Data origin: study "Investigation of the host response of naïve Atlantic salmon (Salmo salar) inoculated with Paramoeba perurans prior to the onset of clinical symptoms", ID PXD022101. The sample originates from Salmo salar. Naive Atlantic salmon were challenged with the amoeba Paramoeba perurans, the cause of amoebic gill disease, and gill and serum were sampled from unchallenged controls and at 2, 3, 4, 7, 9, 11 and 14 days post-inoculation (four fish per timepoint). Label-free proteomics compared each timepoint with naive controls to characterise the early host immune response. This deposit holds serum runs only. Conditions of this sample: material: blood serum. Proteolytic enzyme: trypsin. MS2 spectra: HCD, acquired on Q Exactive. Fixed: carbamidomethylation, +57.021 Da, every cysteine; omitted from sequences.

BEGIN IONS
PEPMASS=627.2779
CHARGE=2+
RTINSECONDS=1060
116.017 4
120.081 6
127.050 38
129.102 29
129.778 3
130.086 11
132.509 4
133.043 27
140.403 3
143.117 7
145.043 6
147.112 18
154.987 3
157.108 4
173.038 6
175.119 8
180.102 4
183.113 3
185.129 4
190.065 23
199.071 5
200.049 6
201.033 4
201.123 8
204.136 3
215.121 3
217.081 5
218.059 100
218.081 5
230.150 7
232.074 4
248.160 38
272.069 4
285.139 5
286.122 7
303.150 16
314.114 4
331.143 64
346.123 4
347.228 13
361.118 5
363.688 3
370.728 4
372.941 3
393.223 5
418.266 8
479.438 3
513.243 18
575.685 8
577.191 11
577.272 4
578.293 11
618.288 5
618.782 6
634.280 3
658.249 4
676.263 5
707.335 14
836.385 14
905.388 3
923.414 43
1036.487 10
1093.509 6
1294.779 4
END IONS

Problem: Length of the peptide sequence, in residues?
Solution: Length: 11 residues.

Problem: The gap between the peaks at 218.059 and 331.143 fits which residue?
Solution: The gap equals 113.084 and corresponds to leucine or isoleucine (L/I), which has a residue mass of 113.084.

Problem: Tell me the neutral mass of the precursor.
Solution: Mass (neutral) 1252.541 Da, computed as (m/z − 1.00728) × 2.

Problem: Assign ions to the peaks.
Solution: y1-H2O = 129.102, y1-NH3 = 130.086, a1 = 133.043, y1 = 147.112, int. LS-H2O = 183.113, a2 = 190.065, int. SE-H2O = 199.071, b2-H2O = 200.049, int. LS = 201.123, int. SE = 217.081, b2 = 218.059, y2-H2O = 230.150, int. CA = 232.074, y2 = 248.160, a3 = 303.150, b3 = 331.143, int. SEE = 346.123, y3 = 347.228, int. ECA = 361.118, y4 = 418.266, y5 = 578.293, b6-H2O = 658.249, b6 = 676.263, y6 = 707.335, y7 = 836.385, y8-H2O = 905.388, y8 = 923.414, y9 = 1036.487, y10 = 1093.509

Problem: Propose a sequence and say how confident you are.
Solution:
#1 CGLSEECAVTK [very high]

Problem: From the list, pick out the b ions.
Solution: b2, b3 and b6.

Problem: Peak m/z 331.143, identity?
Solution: You are looking at b3 at m/z 331.143, which corresponds to the first 3 residues (CGL), charge 1+.